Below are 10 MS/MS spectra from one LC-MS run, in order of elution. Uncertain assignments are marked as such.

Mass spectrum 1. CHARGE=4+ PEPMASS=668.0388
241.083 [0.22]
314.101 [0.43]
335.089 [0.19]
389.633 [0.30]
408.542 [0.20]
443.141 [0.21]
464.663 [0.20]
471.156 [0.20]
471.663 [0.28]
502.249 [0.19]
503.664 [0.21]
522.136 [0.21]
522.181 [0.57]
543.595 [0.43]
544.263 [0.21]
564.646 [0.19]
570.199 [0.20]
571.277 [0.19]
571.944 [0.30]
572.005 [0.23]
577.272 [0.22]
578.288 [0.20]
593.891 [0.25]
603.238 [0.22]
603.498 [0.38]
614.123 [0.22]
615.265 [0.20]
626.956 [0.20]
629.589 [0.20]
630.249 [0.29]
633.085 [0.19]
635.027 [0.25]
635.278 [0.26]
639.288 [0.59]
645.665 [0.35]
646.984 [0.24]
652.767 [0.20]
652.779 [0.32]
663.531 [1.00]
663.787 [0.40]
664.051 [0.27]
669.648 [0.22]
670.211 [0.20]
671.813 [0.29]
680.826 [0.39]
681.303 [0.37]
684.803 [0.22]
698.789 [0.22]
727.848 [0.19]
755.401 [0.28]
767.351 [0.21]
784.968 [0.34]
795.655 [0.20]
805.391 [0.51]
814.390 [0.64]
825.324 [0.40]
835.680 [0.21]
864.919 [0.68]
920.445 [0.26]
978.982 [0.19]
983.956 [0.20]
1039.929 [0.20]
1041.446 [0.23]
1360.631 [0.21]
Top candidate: DSEEDVVETPAVSHDEHTHQEIK and a calcium ion in place of two protons (+37.947 Da), position not fixed by the fragments, 0.40 / anything else, 0.60
Interpreted peaks:
755.40: y6
1360.63: y11
680.83: y11^2
814.39: y14^2 +PAV
864.92: y15^2 +T
978.98: y17^2 +VE
767.35: y20^3 +EDV
614.12: b5
502.25: y8-H2O^2
671.81: y11-H2O^2
805.39: y14-H2O^2
920.45: y16-H2O^2
663.53: p-H2O^4
663.79: p-NH3^4

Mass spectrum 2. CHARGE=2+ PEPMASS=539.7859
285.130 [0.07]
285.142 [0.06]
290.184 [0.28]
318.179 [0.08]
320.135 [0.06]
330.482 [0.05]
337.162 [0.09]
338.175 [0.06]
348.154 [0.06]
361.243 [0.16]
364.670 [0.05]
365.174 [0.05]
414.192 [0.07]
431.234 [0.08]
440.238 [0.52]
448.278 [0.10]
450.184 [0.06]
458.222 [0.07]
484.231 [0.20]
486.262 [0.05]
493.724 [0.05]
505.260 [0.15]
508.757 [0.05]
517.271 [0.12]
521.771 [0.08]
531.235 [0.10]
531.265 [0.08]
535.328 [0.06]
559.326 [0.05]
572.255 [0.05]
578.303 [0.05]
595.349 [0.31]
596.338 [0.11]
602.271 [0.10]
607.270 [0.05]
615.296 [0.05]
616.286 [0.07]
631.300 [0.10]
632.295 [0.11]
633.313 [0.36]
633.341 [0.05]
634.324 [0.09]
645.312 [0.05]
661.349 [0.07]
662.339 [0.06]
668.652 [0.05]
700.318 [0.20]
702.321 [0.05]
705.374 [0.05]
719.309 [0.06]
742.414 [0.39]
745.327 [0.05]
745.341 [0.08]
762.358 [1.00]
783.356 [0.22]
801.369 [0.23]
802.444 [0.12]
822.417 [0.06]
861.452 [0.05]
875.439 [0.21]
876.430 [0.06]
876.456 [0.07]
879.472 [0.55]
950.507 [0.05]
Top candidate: (cam)-AAHFFSTLK, 0.80 / anything else, 0.20
Interpreted peaks:
361.24: y3 +TLK
448.28: y4 +S
595.35: y5 +F
742.41: y6 +F
879.47: y7 +H
440.24: y7^2
950.51: y8 +A
337.16: b3 +(cam)-AAH
484.23: b4 +F
631.30: b5 +F
861.45: y7-H2O
431.23: y7-H2O^2
700.32: b6-H2O
801.37: b7-H2O

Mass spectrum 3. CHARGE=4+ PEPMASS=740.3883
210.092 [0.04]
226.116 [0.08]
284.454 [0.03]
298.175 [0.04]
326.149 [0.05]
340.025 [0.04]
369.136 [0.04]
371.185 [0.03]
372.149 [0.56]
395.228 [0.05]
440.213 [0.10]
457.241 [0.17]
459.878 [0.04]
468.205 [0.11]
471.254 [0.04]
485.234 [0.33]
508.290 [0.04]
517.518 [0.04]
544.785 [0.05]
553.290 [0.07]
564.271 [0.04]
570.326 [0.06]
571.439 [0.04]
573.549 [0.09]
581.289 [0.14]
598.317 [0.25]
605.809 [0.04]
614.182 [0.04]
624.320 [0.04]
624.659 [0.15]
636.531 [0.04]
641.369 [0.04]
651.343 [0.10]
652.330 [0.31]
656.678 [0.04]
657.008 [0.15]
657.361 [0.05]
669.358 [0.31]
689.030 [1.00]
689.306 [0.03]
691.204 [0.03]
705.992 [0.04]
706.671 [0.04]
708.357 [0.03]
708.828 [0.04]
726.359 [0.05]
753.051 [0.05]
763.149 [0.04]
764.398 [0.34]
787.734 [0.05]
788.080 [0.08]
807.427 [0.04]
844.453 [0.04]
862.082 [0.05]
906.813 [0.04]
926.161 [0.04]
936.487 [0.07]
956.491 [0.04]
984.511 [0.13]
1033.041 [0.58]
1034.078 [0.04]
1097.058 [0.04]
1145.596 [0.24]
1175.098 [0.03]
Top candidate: (cam)-GAEGILAPQPPPPQQHQERPGAAAIGSAR, 0.35 / anything else, 0.65
Interpreted peaks:
624.32: y18^3
984.51: y19^2 +P
656.68: y19^3
1033.04: y20^2 +P
689.03: y20^3
1097.06: y21^2 +Q
1145.60: y22^2 +P
787.73: y23^3 +A
372.15: b4
485.23: b5 +I
598.32: b6 +L
669.36: b7 +A
651.34: b7-H2O
457.24: a5
570.33: a6
226.12: internal-PQ

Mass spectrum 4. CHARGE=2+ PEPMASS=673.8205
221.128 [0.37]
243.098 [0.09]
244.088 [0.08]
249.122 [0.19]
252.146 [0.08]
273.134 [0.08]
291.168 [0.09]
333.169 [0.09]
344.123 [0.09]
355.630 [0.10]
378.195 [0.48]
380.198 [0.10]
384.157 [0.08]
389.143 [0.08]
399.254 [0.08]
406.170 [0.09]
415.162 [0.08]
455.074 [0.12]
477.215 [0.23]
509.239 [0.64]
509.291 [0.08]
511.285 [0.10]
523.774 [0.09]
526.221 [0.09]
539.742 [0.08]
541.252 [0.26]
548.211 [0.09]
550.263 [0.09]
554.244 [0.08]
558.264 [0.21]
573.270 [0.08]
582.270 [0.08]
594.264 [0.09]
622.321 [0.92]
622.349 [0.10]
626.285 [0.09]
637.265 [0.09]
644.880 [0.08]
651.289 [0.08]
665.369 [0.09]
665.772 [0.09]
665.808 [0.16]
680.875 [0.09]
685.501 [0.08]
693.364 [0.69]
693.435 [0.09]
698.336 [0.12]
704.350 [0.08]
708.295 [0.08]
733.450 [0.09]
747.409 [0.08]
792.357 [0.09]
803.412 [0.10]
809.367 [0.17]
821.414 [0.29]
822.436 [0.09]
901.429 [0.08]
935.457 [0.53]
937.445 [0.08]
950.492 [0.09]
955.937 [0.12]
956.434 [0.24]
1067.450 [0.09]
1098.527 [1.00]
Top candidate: no peptide assigned

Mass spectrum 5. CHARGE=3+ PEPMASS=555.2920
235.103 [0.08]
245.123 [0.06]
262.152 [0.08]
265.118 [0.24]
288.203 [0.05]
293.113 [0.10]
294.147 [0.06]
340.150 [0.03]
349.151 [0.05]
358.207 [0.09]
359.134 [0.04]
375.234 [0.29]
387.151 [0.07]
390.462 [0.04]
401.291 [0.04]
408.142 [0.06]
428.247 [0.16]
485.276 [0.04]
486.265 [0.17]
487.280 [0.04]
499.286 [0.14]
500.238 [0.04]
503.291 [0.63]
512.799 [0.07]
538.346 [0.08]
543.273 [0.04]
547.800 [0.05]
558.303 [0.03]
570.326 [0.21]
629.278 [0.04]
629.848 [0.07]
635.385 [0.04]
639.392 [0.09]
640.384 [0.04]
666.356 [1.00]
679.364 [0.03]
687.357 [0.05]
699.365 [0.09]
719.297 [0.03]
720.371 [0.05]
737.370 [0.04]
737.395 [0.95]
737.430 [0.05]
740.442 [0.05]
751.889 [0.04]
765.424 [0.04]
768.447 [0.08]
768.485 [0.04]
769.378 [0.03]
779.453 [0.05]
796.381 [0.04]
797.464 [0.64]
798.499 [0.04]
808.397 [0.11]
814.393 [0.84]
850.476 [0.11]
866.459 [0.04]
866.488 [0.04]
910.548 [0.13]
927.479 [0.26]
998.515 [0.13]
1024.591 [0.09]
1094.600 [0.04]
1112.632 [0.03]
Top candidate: (cam)-KLEAAEDIAYQLSR, 0.55 / KLE(cam)AAEDIAYQLSR, 0.10 / anything else, 0.35
Interpreted peaks, taking the likeliest candidate:
262.15: y2 +SR
375.23: y3 +L
503.29: y4 +Q
666.36: y5 +Y
737.40: y6 +A
850.48: y7 +I
428.25: b3 +(cam)-KLE
499.29: b4 +A
570.33: b5 +A
699.37: b6 +E
814.39: b7 +D
927.48: b8 +I
998.52: b9 +A
245.12: y2-NH3
358.21: y3-NH3
485.28: y4-H2O
486.27: y4-NH3
720.37: y6-NH3
796.38: b7-H2O
387.15: internal-AAED

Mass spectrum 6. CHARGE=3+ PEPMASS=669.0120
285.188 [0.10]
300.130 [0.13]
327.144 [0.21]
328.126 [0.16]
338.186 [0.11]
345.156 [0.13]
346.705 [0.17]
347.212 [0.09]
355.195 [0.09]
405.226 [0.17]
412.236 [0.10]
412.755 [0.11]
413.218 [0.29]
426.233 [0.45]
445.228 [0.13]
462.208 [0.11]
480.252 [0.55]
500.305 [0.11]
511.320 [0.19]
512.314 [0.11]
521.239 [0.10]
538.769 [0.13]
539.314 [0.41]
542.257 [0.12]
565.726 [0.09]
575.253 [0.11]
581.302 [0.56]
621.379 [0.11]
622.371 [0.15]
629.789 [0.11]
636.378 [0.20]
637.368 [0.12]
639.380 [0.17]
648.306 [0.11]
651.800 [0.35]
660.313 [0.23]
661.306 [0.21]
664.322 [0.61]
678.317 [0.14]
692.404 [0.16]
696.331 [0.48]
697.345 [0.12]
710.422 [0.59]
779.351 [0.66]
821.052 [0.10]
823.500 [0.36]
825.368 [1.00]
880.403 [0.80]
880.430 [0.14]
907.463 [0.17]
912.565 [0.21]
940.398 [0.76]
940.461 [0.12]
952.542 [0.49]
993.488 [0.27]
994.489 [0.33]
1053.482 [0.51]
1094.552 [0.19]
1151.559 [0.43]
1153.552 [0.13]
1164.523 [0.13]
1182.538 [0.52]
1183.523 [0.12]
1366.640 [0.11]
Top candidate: (cam)-KVPGVTAIELDEDTGTFR, 0.50 / K(cam)VPGVTAIELDEDTGTFR, 0.05 / anything else, 0.45
Interpreted peaks, taking the likeliest candidate:
480.25: y4
581.30: y5 +T
696.33: y6 +D
825.37: y7 +E
940.40: y8 +D
1053.48: y9 +L
648.31: y11^2 +IE
1366.64: y12 +A
285.19: b2 +(cam)-KV
639.38: b6
710.42: b7 +A
823.50: b8 +I
952.54: b9 +E
405.23: y3-H2O
678.32: y6-H2O
1164.52: y10-H2O
692.40: b7-H2O
346.71: b7-H2O^2
355.20: internal-PGVT
426.23: internal-PGVTA
539.31: internal-PGVTAI

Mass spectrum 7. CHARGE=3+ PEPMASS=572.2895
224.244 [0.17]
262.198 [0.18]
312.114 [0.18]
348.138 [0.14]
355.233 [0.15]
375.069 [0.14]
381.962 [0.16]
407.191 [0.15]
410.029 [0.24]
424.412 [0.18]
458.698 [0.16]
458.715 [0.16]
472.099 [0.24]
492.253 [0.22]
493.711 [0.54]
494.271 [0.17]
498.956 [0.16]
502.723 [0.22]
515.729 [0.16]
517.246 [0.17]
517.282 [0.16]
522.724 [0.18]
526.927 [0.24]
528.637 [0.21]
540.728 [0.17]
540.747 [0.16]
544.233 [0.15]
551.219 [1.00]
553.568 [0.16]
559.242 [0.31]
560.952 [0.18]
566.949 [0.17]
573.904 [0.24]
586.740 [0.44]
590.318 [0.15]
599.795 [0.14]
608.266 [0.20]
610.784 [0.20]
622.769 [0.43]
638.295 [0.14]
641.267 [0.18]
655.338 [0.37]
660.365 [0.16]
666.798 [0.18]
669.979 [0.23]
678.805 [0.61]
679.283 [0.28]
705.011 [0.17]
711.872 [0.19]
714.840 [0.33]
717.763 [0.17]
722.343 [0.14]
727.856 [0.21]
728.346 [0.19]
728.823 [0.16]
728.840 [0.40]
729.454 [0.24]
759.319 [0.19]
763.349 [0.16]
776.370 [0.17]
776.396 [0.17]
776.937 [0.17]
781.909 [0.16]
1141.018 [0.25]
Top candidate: YEILQSVDDAAIVIK with a calcium ion in place of two protons (+37.947 Da); the site is not settled, 0.40 / anything else, 0.60
Interpreted peaks:
729.45: y7
655.34: y12^2
711.87: y13^2 +I
776.40: y14^2 +E

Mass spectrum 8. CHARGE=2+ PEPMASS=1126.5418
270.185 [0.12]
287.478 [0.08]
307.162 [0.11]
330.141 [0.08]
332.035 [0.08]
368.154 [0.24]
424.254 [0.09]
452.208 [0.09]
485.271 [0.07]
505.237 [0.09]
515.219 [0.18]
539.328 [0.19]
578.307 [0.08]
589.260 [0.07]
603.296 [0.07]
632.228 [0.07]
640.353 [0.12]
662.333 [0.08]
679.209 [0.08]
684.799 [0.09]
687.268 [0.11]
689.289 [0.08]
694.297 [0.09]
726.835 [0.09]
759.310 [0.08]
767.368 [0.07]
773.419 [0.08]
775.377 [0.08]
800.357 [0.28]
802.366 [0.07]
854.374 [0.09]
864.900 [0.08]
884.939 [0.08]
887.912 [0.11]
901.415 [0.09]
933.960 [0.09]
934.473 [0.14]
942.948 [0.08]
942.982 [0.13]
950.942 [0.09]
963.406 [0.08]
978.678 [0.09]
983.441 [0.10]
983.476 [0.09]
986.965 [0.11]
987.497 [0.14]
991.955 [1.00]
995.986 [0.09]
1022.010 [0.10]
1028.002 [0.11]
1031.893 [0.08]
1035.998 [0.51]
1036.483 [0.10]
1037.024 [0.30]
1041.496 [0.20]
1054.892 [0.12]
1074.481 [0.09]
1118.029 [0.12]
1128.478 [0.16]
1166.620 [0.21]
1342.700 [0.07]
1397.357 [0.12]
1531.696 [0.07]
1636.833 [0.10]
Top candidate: AVVPGPAEHPLQYNYTFWY, 0.70 / anything else, 0.30
Interpreted peaks:
368.15: y2 +WY
515.22: y3 +F
1531.70: y11
991.96: y16^2
1041.50: y17^2 +V
270.19: b3 +AVV
424.25: b5 +PG
1636.83: b15
942.98: b17^2 +TF
1036.00: b18^2 +W
983.44: y16-NH3^2
1342.70: b13-NH3
933.96: b17-H2O^2
1118.03: p-NH3^2

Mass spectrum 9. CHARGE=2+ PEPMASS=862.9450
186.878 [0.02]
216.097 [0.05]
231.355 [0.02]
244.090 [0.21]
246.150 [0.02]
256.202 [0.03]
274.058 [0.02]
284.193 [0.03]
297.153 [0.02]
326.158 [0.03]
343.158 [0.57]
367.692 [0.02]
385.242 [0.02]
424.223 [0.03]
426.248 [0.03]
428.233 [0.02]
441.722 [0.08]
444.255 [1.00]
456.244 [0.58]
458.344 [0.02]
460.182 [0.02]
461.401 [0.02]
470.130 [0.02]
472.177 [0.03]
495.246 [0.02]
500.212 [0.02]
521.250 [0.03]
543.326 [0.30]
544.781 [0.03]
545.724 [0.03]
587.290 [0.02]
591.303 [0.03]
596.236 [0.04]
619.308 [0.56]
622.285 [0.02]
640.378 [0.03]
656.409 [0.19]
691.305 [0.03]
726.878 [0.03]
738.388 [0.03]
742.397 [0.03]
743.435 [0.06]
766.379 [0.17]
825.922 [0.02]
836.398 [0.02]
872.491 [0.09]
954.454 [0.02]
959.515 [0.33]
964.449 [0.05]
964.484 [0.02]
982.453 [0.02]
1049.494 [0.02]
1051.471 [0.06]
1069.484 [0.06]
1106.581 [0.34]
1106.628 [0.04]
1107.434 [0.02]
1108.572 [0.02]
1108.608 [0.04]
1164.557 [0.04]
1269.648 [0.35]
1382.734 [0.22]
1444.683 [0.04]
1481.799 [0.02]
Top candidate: (cam)-DAVLYFSESLVPTAR, 0.75 / anything else, 0.25
Interpreted peaks:
444.26: y4
543.33: y5 +V
656.41: y6 +L
743.44: y7 +S
872.49: y8 +E
959.52: y9 +S
1106.58: y10 +F
1269.65: y11 +Y
1382.73: y12 +L
1481.80: y13 +V
244.09: b2 +(cam)-DA
343.16: b3 +V
456.24: b4 +L
619.31: b5 +Y
766.38: b6 +F
982.45: b8 +SE
1069.48: b9 +S
426.25: y4-H2O
428.23: y8-NH3^2
544.78: y10-H2O^2
964.45: b8-H2O
1051.47: b9-H2O
1164.56: b10-H2O
216.10: a2
954.45: a8
424.22: internal-LYF

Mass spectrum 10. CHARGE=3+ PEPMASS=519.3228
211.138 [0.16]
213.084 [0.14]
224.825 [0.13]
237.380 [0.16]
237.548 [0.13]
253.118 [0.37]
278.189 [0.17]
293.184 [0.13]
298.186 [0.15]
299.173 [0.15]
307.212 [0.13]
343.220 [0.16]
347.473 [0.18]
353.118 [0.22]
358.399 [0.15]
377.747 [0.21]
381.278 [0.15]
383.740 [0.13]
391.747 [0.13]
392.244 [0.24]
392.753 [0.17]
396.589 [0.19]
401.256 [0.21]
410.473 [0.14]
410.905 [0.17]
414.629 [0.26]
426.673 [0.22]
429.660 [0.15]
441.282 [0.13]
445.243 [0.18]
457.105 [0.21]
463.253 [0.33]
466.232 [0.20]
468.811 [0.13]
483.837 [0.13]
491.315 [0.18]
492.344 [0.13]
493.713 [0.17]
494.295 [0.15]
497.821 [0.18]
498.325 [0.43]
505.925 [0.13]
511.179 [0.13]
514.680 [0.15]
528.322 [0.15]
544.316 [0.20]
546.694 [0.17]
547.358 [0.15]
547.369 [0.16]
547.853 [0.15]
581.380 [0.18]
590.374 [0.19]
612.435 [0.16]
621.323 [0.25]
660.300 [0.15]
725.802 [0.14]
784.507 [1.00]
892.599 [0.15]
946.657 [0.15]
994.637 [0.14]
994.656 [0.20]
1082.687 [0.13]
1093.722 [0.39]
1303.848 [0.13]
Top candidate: KKPAFLVPIVPLSF, 0.65 / anything else, 0.35
Interpreted peaks:
253.12: y2 +SF
463.25: y4 +PL
343.22: b6^2
784.51: b7 +V
392.75: b7^2
441.28: b8^2 +P
994.64: b9 +I
497.82: b9^2
1093.72: b10 +V
547.36: b10^2
1303.85: b12 +PL
445.24: y4-H2O
544.32: y5-H2O

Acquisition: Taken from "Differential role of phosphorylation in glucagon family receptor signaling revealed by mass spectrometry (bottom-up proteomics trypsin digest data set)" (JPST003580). Sample from Homo sapiens. Recorded for this sample: strain: FreeStyle 293-F; material: cells; treatment: biotinylated GCGR agonist; dose: 1 µM; time: 10 min. Proteolysis: trypsin.